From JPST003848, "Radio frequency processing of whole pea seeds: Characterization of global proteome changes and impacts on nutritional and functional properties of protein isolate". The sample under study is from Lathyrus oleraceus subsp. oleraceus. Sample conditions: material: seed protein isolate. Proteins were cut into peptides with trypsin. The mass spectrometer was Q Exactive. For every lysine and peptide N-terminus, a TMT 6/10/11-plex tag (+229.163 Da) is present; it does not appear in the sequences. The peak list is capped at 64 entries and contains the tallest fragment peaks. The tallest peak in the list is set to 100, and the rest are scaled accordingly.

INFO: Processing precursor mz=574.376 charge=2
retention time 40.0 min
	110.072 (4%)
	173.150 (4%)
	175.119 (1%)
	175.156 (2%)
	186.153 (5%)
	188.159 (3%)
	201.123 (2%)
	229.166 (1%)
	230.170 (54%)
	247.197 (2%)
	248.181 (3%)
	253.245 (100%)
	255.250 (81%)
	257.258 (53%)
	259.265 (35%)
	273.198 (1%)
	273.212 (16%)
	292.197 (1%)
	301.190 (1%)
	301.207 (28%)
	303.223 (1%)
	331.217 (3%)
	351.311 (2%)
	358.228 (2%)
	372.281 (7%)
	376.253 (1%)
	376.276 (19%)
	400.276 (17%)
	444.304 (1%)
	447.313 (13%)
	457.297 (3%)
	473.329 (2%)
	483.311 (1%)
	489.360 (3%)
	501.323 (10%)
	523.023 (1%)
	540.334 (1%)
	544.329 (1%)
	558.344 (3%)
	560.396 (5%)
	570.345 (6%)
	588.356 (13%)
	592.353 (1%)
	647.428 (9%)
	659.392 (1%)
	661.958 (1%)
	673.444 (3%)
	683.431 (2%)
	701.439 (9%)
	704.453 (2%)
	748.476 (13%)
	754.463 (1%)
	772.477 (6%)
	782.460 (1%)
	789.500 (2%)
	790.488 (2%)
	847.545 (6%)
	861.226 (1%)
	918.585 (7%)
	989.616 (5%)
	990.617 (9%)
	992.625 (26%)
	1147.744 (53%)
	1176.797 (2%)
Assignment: AVTSLAK, very strong, 99%
Chemical formula: C46[13C]8H96N10[15N]2O14
Theoretical neutral mass: 1146.7378 Da
Backbone bonds with an ion: 6 of 6
Protein: Serine-threonine kinase receptor-associated protein (KIW84_060139, A0A9D5A3F5)
Order taken from the database: none
Fragment matches:
m/z 376.276: y1
m/z 447.313: y2
m/z 560.396: y3
m/z 647.428: y4
m/z 748.476: y5
m/z 847.545: y6
m/z 301.207: b1
m/z 400.276: b2
m/z 501.323: b3
m/z 588.356: b4
m/z 701.439: b5
m/z 772.477: b6
m/z 483.311: b3-H2O
m/z 570.345: b4-H2O
m/z 683.431: b5-H2O
m/z 754.463: b6-H2O
m/z 273.212: a1
m/z 372.281: a2
m/z 473.329: a3
m/z 673.444: a5
m/z 1147.744: parent
m/z 230.170: cleaved tag